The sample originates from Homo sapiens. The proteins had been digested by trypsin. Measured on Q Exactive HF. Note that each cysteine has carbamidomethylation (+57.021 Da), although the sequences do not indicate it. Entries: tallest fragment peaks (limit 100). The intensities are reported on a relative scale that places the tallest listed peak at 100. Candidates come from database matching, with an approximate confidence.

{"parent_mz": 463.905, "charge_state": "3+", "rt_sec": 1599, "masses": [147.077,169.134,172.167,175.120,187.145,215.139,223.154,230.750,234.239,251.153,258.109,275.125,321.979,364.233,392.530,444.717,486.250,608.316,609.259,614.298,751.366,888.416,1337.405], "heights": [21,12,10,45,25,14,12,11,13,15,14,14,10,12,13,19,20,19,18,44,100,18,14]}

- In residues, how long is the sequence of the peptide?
  Number of residues: 12.

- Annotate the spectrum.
  147.077  a2+
175.120  y1+
187.145  int TL-CO
215.139  int TL
251.153  int LH
258.109  b3-H2O+
444.717  y7++
486.250  y4+
608.316  y10++
614.298  y5+
751.366  y6+
888.416  y7+

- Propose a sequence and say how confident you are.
  SSTLLHHQSSHR
Est. probability: 0.99

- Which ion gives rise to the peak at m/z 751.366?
  The peak at m/z 751.366 is the ion y6+, which here means the last 6 residues (HQSSHR), charge 1+.